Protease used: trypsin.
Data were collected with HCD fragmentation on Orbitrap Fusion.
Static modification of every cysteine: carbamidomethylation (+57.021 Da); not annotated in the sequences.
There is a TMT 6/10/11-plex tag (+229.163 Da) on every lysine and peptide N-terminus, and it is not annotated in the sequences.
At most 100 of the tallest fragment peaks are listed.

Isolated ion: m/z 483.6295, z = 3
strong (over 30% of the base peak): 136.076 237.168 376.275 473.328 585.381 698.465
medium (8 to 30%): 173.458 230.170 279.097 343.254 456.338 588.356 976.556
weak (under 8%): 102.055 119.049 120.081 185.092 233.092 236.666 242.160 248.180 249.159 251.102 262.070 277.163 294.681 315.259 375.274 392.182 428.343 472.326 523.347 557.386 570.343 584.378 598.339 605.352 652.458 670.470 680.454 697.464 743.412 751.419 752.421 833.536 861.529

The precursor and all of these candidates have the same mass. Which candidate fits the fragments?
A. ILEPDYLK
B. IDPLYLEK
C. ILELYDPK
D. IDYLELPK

Answer: C

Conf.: almost certain
Ions assigned: {"376.275": "y1", "473.328": "y2", "237.168": "y2 2+", "588.356": "y3", "294.681": "y3 2+", "751.419": "y4", "343.254": "b1", "456.338": "b2", "585.381": "b3", "698.465": "b4", "861.529": "b5", "976.556": "b6", "570.343": "y3-H2O", "680.454": "b4-H2O", "315.259": "a1", "428.343": "a2", "557.386": "a3", "670.470": "a4", "833.536": "a5", "251.102": "internal-YD-CO", "279.097": "internal-YD", "392.182": "internal-LYD", "102.055": "imm(E)", "136.076": "imm(Y)", "230.170": "intact tag"}